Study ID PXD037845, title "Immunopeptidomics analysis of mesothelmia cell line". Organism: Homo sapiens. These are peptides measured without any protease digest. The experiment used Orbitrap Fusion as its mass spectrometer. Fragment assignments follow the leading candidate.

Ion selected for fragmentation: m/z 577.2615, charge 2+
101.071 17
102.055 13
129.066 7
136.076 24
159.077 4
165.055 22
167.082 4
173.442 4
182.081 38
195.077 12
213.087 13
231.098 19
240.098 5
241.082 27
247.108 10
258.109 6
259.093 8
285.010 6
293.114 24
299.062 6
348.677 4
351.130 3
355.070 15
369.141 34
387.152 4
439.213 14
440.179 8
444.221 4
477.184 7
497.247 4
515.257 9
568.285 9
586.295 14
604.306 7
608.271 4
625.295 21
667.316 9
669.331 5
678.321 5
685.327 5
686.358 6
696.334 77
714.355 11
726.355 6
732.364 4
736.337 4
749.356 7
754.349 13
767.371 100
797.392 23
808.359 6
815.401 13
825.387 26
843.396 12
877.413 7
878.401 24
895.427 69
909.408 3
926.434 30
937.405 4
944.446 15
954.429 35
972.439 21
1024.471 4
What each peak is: 182.081 [y1+], 625.295 [y5+], 696.334 [y6+], 767.371 [y7+], 895.427 [y8+], 1024.471 [y9+], 259.093 [b2+], 387.152 [b3+], 685.327 [b6+], 843.396 [b8+], 972.439 [b9+], 293.114 [y2-H2O+], 608.271 [y5-NH3+], 678.321 [y6-H2O+], 749.356 [y7-H2O+], 877.413 [y8-H2O+], 878.401 [y8-NH3+], 439.213 [y8-H2O++], 241.082 [b2-H2O+], 369.141 [b3-H2O+], 440.179 [b4-H2O+], 667.316 [b6-H2O+], 754.349 [b7-H2O+], 825.387 [b8-H2O+], 954.429 [b9-H2O+], 102.055 [a1+], 231.098 [a2+], 815.401 [a8+], 944.446 [a9+], 159.077 [internal SA], 240.098 [internal EQ-H2O], 258.109 [internal EQ], 444.221 [internal RSAE], 101.071 [Imm-Q], 136.076 [Imm-Y]
Matches:
- EEQAARSAEY - 0.99
Modified residues: none
Elemental formula: C47H72N14O20
Explained intensity: 73%
Backbone bonds with an ion: 8 of 9
From protein: Keratin, type II cytoskeletal 80 (KRT80, Q6KB66)
Species: Homo sapiens
Neutral mass: 1152.508 Da
Stretches of unproven order: S7-A8